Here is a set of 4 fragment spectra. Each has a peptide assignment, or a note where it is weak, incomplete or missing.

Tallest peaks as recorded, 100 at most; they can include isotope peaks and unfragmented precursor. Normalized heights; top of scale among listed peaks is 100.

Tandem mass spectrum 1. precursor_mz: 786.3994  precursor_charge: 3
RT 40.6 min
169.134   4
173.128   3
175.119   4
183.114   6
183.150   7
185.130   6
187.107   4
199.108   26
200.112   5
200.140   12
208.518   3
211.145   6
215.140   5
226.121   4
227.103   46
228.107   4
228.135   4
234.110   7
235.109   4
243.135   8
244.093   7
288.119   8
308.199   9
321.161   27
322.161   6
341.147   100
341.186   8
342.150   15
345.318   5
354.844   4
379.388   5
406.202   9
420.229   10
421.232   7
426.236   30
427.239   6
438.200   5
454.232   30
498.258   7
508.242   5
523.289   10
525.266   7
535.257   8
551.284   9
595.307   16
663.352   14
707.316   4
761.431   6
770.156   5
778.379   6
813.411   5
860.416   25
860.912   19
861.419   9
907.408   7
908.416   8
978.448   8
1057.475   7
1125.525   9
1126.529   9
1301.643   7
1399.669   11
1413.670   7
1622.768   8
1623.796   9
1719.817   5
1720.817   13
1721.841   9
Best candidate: AIPENLPPLTADFAEDKDVC(+71.04)K (very high, 99%)
Mass error: +6.1 ppm
Species: Bos taurus
Fragment annotation: 341.147 = internal PEN | 454.232 = internal IPEN | 321.161 = y2 | 860.416 = y15^2 | 860.912 = y15^2 isotope | 595.307 = internal PPLTAD | 342.150 = internal PEN isotope | 663.352 = y5 | 420.229 = y3 | 551.284 = internal PENLP | 1125.525 = y9 | 861.419 = y15^2 2nd isotope | 1126.529 = y9 isotope | 308.199 = internal LPP | 978.448 = y8 | 535.257 = y4 | 908.416 = y7 isotope | 288.119 = internal TAD | 1622.768 = y14 | 907.408 = y7 | 525.266 = b5 | 498.258 = internal PLTAD | 778.379 = y6 | 185.130 = b2 | 322.161 = y2 isotope | 1719.817 = y15 | 508.242 = b5-NH3

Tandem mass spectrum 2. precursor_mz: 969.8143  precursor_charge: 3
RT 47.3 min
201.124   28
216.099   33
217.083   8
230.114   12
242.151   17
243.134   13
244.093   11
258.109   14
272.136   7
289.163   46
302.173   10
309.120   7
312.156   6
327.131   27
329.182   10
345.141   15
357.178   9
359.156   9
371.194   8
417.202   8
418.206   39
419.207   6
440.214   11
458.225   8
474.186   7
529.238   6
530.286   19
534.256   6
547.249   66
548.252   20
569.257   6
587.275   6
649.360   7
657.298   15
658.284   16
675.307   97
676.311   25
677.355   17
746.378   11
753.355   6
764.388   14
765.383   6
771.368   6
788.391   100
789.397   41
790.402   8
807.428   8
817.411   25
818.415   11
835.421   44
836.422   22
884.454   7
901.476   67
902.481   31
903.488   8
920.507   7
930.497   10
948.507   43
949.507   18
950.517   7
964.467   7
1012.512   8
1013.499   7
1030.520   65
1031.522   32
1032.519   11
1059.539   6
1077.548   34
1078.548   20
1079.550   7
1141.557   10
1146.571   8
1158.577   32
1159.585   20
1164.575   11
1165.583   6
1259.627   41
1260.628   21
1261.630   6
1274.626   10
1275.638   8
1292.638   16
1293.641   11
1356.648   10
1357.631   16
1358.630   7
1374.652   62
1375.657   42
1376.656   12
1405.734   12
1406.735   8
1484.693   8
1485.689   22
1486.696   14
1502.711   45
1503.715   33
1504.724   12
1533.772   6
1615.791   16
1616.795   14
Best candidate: LTK(+72.02)DFSALESQLQDTQELLQEENR (moderate, 75%)
Fragment annotation: 788.391 = y6 | 675.307 = y5 | 901.476 = y7 | 547.249 = y4 | 1030.520 = y8 | 1374.652 = y11 | 289.163 = y2 | 1502.711 = y12 | 835.421 = b7 | 948.507 = b8 | 1375.657 = y11 isotope | 789.397 = y6 isotope | 1259.627 = y10 | 418.206 = y3 | 1077.548 = b9 | 1503.715 = y12 isotope | 216.099 = internal SQ | 1158.577 = y9 | 1031.522 = y8 isotope | 902.481 = y7 isotope | 327.131 = internal ESQ-H2O | 676.311 = y5 isotope | 817.411 = b7-H2O | 836.422 = b7 isotope | 1485.689 = y12-NH3 | 1260.628 = y10 isotope | 1159.585 = y9 isotope | 1078.548 = b9 isotope | 548.252 = y4 isotope | 530.286 = b4 | 949.507 = b8 isotope | 677.355 = b5 | 242.151 = internal QL | 1357.631 = y11-NH3 | 1615.791 = y13 | 658.284 = y5-NH3 | 1292.638 = b11 | 345.141 = internal ESQ | 657.298 = y5-H2O | 258.109 = internal QE | 764.388 = b6 | 1486.696 = y12-NH3 isotope | 1616.795 = y13 isotope | 243.134 = internal LE | 1405.734 = b12 | 1504.724 = y12 2nd isotope | 1376.656 = y11 2nd isotope | 230.114 = internal TQ | 244.093 = internal QD | 818.415 = b7-H2O isotope | 1164.575 = b10 | 1293.641 = b11 isotope | 746.378 = b6-H2O | 1032.519 = y8 2nd isotope | 302.173 = internal TK(+72.02) | 1141.557 = y9-NH3 | 1274.626 = b11-H2O | 329.182 = internal SQL | 1356.648 = y11-H2O | 930.497 = b8-H2O | 357.178 = internal LQD | 359.156 = internal TQE | 903.488 = y7 2nd isotope | 807.428 = a7 | 790.402 = y6 2nd isotope | 1406.735 = b12 isotope | 1484.693 = y12-H2O | 371.194 = internal QEL | 458.225 = internal LESQ | 1012.512 = y8-H2O | 1275.638 = b11-H2O isotope | 417.202 = internal TK(+72.02)D | 1146.571 = b10-H2O | 217.083 = internal ES | 272.136 = y2-NH3 | 950.517 = b8 2nd isotope | 1358.630 = y11-NH3 isotope | 1013.499 = y8-NH3 | 884.454 = y7-NH3 | 474.186 = internal DTQE | 1079.550 = b9 2nd isotope | 649.360 = a5 | 920.507 = a8 | 1059.539 = b9-H2O | 1165.583 = b10 isotope | 1261.630 = y10 2nd isotope | 1533.772 = b13 | 771.368 = y6-NH3 | 419.207 = y3 isotope | 529.238 = y4-H2O

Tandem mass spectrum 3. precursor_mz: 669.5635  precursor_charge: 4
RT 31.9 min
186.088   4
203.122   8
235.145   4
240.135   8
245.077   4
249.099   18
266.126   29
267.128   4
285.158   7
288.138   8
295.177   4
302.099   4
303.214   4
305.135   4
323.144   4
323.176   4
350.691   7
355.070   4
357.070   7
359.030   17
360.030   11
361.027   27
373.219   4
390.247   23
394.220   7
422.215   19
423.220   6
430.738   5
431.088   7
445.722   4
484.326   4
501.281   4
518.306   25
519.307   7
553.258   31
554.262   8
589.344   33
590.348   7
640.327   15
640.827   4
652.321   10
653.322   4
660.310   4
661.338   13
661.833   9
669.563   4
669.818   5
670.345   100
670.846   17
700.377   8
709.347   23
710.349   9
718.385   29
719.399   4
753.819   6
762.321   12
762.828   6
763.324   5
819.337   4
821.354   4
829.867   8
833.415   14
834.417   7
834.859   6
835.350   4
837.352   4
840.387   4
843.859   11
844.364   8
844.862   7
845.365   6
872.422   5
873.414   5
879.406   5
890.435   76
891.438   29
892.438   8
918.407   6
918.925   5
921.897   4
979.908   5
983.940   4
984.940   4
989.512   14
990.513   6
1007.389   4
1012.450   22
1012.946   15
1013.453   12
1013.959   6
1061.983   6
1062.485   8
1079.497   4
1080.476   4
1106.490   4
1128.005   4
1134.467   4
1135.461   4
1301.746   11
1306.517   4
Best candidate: no peptide assigned

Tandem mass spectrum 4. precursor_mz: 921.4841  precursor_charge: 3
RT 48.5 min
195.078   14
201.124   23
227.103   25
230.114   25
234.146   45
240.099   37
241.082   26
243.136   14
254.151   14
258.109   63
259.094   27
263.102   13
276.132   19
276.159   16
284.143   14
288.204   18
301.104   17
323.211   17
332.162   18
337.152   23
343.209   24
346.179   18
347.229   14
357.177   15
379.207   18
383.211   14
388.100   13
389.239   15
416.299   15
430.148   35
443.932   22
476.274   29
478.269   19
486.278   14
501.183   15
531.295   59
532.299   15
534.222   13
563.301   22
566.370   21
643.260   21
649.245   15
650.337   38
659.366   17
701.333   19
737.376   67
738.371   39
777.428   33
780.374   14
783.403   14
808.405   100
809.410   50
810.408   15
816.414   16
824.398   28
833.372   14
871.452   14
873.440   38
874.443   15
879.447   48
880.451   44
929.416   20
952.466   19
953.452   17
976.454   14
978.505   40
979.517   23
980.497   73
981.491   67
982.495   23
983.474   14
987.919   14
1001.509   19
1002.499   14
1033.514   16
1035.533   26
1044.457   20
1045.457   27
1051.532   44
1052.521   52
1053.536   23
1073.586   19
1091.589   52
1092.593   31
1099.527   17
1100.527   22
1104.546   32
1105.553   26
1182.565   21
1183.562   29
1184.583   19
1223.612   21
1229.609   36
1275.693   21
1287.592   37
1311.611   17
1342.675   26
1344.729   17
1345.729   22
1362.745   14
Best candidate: KYSVWIGGSILASLSTFQQM(+15.99)W(+15.99)ISK (moderate, 70%)
Fragment annotation: 531.295 = y4-H2O | 1091.589 = b10 | 234.146 = y2 | 978.505 = b9 | 1287.592 = y10 | 777.428 = b6 | 1092.593 = b10 isotope | 1183.562 = y9-H2O isotope | 824.398 = y6 | 1035.533 = y8-CH4SO | 1345.729 = b13-NH3 | 1100.527 = y8 isotope | 1223.612 = y10-CH4SO | 1182.565 = y9-H2O | 952.466 = y7 | 478.269 = b4 | 1073.586 = b10-H2O | 1099.527 = y8 | 1344.729 = b13-H2O | 532.299 = y4-H2O isotope | 347.229 = y3 | 1362.745 = b13

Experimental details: Organism(s): Homo sapiens. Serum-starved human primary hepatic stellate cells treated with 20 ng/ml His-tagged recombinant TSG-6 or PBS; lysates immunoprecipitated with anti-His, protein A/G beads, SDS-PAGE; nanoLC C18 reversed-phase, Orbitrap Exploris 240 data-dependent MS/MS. The sample: material: primary hepatic stellate cells; treatment: vehicle (PBS); time: 1 h; extract: anti-His tag co-immunoprecipitation. Protease for the digest: trypsin. Ions fragmented via HCD.